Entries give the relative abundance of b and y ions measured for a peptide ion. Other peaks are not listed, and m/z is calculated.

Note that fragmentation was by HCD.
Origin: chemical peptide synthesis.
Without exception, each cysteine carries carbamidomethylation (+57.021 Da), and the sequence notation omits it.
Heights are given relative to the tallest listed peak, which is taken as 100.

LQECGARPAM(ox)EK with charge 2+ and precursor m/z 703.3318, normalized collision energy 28
147.113 14 y1
242.150 92 b2
371.193 44 b3
518.239 13 y9^2
582.760 56 y10^2
591.281 47 y5
630.279 20 b11^2
646.790 35 y11^2
747.382 17 y6
815.383 61 b7
875.440 23 y8
983.473 19 b9
1035.471 39 y9
1130.508 23 b10
1164.514 100 y10
1259.551 19 b11

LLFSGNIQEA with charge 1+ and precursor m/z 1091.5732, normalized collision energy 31
219.098 4 y2
227.175 91 b2
347.156 30 y3
374.244 34 b3
460.240 8 y4
461.276 16 b4
518.297 13 b5
632.340 100 b6
745.424 61 b7
865.405 6 y8
873.483 6 b8
1002.525 5 b9

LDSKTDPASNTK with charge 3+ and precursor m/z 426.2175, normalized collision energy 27
147.113 7 y1
229.118 21 b2
248.160 7 y2
309.166 29 y6^2
330.664 11 b6^2
362.203 6 y3
414.709 2 b8^2
449.235 31 y4
481.251 15 y9^2
520.273 17 y5
524.767 55 y10^2
545.293 4 b5
582.281 100 y11^2
617.325 68 y6
660.320 15 b6
732.352 12 y7
833.400 35 y8

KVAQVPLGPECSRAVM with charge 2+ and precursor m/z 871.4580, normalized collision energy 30
228.171 3 b2
299.208 3 b3
427.266 4 b4
526.335 30 b5
608.794 7 y11^2
658.328 2 y12^2
723.328 3 y6
736.472 3 b7
747.398 2 b14^2
757.876 1 y14^2
793.493 2 b8
796.932 6 b15^2
949.423 7 y8
1006.444 13 y9
1119.529 4 y10
1216.581 100 y11
1315.650 9 y12
1443.708 1 y13
1514.745 3 y14

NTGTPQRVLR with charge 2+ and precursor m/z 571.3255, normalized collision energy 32
175.119 100 y1
216.098 23 b2
273.119 5 b3
288.203 6 y2
374.167 9 b4
384.746 7 y6^2
387.271 11 y3
463.780 8 y8^2
484.270 3 b9^2
514.304 9 y9^2
755.379 3 b7
768.484 6 y6
926.553 3 y8
967.532 27 b9

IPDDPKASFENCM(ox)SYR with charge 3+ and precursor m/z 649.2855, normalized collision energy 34
175.119 41 y1
211.144 40 b2
338.182 15 y2
366.644 11 y5^2
423.665 4 y6^2
425.214 40 y3
441.198 12 b4
572.250 23 y4
666.346 4 b6
704.803 16 y11^2
732.280 28 y5
737.383 5 b7
753.329 100 y12^2
810.843 5 y13^2
846.323 35 y6
868.356 8 y14^2
916.883 17 y15^2
975.366 21 y7
1122.434 14 y8
1209.466 30 y9
1280.503 34 y10
1408.598 4 y11

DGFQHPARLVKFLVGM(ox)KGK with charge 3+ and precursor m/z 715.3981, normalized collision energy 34
147.113 100 y1
173.056 10 b2
204.134 42 y2
240.136 27 y4^2
320.124 17 b3
332.229 16 y3
455.220 64 b8^2
511.762 20 b9^2
536.286 18 y5
561.296 10 b10^2
585.242 24 b5
625.344 18 b11^2
635.354 21 y6
698.878 12 b12^2
780.476 33 y14^2
833.465 10 b15^2
849.006 13 y15^2
1121.585 11 b10

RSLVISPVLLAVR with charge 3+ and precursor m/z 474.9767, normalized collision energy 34
175.119 15 y1
228.650 1 b4^2
229.658 1 y4^2
244.140 1 b2
274.187 7 y2
285.192 1 b5^2
286.200 2 y5^2
328.708 9 b6^2
335.734 1 y6^2
345.224 37 y3
357.224 10 b3
377.235 3 b7^2
384.261 20 y7^2
426.769 1 b8^2
427.777 2 y8^2
456.293 60 b4
458.309 67 y4
483.311 1 b9^2
569.377 42 b5
571.393 100 y5
656.409 49 b6
670.461 26 y6
753.462 1 b7
767.514 37 y7
852.530 22 b8
854.546 10 y8
965.614 5 b9
967.630 1 y9